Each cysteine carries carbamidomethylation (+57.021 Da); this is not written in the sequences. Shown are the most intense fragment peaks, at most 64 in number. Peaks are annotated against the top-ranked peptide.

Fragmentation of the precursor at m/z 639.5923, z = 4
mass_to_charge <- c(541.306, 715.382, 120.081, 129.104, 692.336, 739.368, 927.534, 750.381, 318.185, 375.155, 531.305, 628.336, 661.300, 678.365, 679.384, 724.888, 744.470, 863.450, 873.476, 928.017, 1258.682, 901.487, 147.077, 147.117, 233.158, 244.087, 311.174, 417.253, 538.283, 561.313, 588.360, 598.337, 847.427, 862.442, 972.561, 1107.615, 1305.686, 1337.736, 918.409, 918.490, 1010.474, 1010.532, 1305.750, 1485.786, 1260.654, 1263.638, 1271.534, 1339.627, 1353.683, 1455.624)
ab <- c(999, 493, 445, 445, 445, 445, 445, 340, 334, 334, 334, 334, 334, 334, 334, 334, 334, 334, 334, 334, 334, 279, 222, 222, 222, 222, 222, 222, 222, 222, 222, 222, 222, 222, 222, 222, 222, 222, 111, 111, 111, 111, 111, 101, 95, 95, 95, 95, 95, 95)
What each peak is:
541.306,y5
715.382,y7
120.081,F immonium
692.336,b6
318.185,b3
628.336,y6
678.365,b12²⁺
1258.682,b11
901.487,y9
862.442,b16-H2O²⁺
1337.736,b12-H2O
Best hit: IGFPYNPELKVPEGLSVSSPAPTR
Assignment confidence: 90%
Error: -1.2 ppm
Matched intensity: 33%
Neutral mass: 2554.340 Da

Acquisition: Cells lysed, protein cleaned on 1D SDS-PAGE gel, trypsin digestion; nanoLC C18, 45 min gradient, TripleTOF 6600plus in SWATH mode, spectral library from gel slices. Proteolysis: trypsin. The instrument was TripleTOF 6600+.